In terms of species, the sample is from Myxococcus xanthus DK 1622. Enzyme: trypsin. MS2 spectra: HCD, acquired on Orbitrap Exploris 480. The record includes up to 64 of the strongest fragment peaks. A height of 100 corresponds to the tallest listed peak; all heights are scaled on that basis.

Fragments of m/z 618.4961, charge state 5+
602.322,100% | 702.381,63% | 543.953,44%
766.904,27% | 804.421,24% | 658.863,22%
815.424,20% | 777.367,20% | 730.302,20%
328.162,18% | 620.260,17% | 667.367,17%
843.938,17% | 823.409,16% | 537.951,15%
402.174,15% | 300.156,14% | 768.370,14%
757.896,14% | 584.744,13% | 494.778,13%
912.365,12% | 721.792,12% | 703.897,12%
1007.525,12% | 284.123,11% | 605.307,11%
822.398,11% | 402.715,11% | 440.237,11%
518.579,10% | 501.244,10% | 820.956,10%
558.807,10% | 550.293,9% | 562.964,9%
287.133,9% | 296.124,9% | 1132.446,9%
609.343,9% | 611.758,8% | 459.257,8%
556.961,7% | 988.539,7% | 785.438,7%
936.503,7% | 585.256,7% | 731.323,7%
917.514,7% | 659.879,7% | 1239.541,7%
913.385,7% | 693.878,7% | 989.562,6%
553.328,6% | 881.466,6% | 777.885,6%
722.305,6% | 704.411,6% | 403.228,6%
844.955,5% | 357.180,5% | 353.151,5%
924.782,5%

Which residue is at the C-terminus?
Arginine, i.e. R.

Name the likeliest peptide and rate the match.
NNVNC[+57.0215]TAHAGEAYGPESISQAIHNLGAHR (high)

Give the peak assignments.
ion	m/z
internal-GPE	284.123
internal-SQA	287.133
b3	328.162
y7++	402.715
y4	440.237
y8++	459.257
y9++	494.778
y15+++	543.953
y10-NH3++	550.293
y5	553.328
y10++	558.807
y16+++	562.964
b11++	584.744
y11++	602.322
b12-NH3++	611.758
b12++	620.260
y12++	658.863
y6	667.367
y13-NH3++	693.878
y13++	702.381
b14-NH3++	721.792
b14++	730.302
y14-H2O++	757.896
y14++	766.904
y7	804.421
y15++	815.424
y16++	843.938
y8	917.514
y9	988.539
b12	1239.541

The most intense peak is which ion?
The signal at m/z 602.322 corresponds to y11++, namely the last 11 residues (SQAIHNLGAHR), charge 2+.

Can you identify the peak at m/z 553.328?
It is y5 at m/z 553.328: the last 5 residues (LGAHR), charge 1+.

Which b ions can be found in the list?
b3, b11, b12 and b14.